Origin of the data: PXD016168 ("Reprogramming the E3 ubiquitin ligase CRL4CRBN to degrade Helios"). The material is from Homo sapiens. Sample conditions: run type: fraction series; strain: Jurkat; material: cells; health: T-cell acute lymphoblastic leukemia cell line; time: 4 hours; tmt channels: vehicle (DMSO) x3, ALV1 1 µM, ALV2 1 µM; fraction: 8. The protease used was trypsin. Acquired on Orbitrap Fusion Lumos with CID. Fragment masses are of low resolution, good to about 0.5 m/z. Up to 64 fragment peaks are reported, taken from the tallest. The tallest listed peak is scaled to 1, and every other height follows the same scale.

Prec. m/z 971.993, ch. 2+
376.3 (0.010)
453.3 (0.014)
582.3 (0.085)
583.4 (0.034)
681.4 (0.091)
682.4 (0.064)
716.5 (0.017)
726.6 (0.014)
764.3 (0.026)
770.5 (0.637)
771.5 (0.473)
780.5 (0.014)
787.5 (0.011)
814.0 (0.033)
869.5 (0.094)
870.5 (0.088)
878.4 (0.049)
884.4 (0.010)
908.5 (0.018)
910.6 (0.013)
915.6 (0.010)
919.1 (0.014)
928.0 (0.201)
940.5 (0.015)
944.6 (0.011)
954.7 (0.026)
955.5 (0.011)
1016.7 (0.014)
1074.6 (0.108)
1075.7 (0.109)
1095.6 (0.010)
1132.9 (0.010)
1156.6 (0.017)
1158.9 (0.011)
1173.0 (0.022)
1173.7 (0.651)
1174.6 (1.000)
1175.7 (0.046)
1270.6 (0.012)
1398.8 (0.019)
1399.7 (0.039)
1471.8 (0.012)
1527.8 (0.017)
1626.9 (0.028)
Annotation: y9 (770.5); y10 (869.5); b8 (1074.6); b9 (1173.7); b12 (1398.8); b9-NH3 (1156.6)
First choice: [TMT6plex]-NAIDDGC[Carbamidomethyl]VVPGAGAVEVA
Posterior probability: 55%
Measured neutral mass: 1941.971 Da